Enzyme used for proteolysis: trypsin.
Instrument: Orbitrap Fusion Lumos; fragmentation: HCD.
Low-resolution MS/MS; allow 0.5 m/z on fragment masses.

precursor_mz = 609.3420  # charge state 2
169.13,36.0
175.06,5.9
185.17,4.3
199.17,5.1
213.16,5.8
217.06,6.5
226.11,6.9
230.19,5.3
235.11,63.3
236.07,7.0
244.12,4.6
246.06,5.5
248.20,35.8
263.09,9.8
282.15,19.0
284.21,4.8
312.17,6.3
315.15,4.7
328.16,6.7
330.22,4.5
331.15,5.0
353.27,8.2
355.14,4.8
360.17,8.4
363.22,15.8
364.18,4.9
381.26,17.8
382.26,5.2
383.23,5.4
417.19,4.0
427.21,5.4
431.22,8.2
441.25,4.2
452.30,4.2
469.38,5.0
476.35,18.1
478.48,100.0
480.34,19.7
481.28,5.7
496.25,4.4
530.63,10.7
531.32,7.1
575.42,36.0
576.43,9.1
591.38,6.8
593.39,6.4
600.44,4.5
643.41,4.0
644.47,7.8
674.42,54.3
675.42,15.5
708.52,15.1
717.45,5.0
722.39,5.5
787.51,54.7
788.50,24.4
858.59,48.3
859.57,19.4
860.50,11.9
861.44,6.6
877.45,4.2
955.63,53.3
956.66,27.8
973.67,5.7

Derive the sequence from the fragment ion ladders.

A precursor at m/z 609.3420 with charge 2+ means a neutral mass of 1216.669 Da.

y series, reading in from the C-terminus, initial value water plus a proton (19.018):
y2 248.20: +229.18 = a gap that could be D + N, or K/Q + T
y3 363.22: +115.02 = D
y4 476.35: +113.13 = L/I
y5 575.42: +99.07 = V
y6 674.42: +99.00 = V
y7 787.51: +113.09 = L/I
y8 858.59: +71.08 = A
y9 955.63: +97.04 = P
Taking the last y ion from MH+ leaves 262.05 = a gap that could be D + F, or D + M(+15.99), or M + M, or V + Y

Here is the b series, read from the N-terminus and starting from a proton (1.007):
b2 263.09: +262.08 = a gap that could be D + F, or D + M(+15.99), or M + M, or V + Y
b3 360.17: +97.08 = P
b4 431.22: +71.05 = A
b6 643.41: +212.19 = a gap that could be D + P, or L/I + V

These steps get as far as [gap 262.08]PALVVLD[gap 229.18], leaving the gaps open. I and L are not distinguished.

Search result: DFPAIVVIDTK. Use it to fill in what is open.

The gap of 262.08 is DF, calculated 262.095.
The gap of 229.18 is TK, calculated 229.143.
The peptide's calculated mass is 1216.670 Da.

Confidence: very strong
Labelled peaks: {"y2": 248.20, "y3": 363.22, "y4": 476.35, "y5": 575.42, "y6": 674.42, "y7": 787.51, "y8": 858.59, "y9": 955.63, "y9++": 478.48, "b2": 263.09, "b3": 360.17, "b4": 431.22, "b6": 643.41, "y2-H2O": 230.19, "a2": 235.11, "precursor-H2O++": 600.44, "y3 isotope": 364.18, "y5 isotope": 576.43, "y6 isotope": 675.42, "y7 isotope": 788.50, "y8 isotope": 859.57, "y9 isotope": 956.66}